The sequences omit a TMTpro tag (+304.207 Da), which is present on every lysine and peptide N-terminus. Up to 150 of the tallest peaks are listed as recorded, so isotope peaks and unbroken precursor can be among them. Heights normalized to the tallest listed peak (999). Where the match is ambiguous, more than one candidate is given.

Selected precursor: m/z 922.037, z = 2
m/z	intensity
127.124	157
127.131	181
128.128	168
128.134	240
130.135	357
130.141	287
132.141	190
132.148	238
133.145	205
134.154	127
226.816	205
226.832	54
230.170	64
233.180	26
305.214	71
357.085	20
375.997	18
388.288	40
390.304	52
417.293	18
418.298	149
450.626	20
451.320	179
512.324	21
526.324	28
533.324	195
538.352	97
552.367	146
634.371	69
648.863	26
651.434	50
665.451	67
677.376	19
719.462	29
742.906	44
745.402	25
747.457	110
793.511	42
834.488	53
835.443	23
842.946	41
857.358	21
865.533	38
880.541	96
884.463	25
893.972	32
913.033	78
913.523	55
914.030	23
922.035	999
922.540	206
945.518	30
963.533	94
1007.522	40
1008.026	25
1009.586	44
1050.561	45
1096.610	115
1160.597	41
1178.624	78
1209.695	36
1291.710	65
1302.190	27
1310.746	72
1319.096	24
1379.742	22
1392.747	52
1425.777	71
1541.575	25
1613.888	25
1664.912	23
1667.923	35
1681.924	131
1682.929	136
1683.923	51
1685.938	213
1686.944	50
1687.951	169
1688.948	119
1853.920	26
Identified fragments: 451.32 y1 +K, 552.37 y2 +T, 665.45 y3 +L, 793.51 y4 +Q, 880.54 y5 +S, 1009.59 y6 +E, 1096.61 y7 +S, 1209.70 y8 +L, 1310.75 y9 +T, 1425.78 y10 +D, 418.30 b1 +I, 533.32 b2 +D, 634.37 b3 +T, 747.46 b4 +L, 834.49 b5 +S, 963.53 b6 +E, 1050.56 b7 +S, 1178.62 b8 +Q, 1291.71 b9 +L, 1392.75 b10 +T, 945.52 b6-H2O, 390.30 a1, 719.46 a4, 913.03 parent-H2O++, 913.52 parent-NH3++, 922.04 parent++, 305.21 cleaved tag, 127.12 reporter, 127.13 reporter, 128.13 reporter, 128.13 reporter, 130.14 reporter, 130.14 reporter, 132.14 reporter, 132.15 reporter, 133.15 reporter, 134.15 reporter, 914.03 parent-NH3++ isotope, 922.54 parent++ isotope
Peptide: IDTLSESQLTK
P(correct): 0.99
Modified residues: only the fixed ones; Elemental formula: C68[13C]14H141N15[15N]4O27; Monoisotopic mass: 1842.0595 Da; Bonds covered: 10 of 10; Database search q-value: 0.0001; Protein: GTPase Obg (obg, Q6MGS5); Location: 292-302; Precursor neutral mass: 1842.059 Da; Stretches of unproven order: none

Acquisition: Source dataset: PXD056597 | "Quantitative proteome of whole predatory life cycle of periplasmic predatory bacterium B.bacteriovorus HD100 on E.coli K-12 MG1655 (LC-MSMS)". Organism: Bdellovibrio bacteriovorus HD100. The sample: strain: HD100 and K-12 MG1655; material: cell pellet; genotype: wild type; medium: Ca/HEPES buffer. The proteins were cleaved with trypsin. Mass spectrometer used: Orbitrap Fusion Lumos.